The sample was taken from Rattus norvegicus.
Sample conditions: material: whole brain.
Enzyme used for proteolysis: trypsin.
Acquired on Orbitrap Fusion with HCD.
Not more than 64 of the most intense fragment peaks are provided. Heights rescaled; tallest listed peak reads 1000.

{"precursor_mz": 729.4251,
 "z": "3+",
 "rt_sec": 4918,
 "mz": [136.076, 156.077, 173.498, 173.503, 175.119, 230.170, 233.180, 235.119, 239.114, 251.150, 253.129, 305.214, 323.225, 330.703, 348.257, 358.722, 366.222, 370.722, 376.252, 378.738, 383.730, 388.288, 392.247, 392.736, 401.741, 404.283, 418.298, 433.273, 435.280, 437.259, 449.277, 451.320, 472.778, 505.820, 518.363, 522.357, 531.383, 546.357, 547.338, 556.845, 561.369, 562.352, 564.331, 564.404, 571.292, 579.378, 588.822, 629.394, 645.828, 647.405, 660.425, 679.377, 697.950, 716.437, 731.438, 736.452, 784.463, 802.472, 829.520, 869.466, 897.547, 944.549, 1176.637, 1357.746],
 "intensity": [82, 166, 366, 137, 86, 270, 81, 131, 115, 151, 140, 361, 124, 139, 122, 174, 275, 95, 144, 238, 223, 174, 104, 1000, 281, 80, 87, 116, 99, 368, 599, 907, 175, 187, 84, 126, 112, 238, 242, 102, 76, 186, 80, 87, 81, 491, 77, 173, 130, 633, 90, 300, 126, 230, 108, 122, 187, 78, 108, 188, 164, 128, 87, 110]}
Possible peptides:
#1 (+304.21)-AGLTHLITMDLHQK(+304.21) - about even
#2 (+304.21)-AGLTHIITMDLHQK(+304.21) - less likely
Leucine and isoleucine cannot be told apart here.
Labelled peaks for the first candidate: 239.114 int(TH); 251.150 int(HL); 305.214 whole tag; 348.257 a1; 358.722 y3^2+; 376.252 b1; 383.730 b5-18^2+; 392.736 b5^2+; 433.273 b2; 449.277 b6^2+; 451.320 y1; 472.778 y5^2+; 505.820 b7^2+; 518.363 a3; 546.357 b3; 547.338 b8-18^2+; 561.369 y2-18; 562.352 y2-17; 579.378 y2; 588.822 y7^2+; 629.394 b4-18; 647.405 b4; 679.377 b10^2+; 716.437 y3; 784.463 b5; 829.520 y4; 897.547 b6; 944.549 y5; 1176.637 y7; 1357.746 b10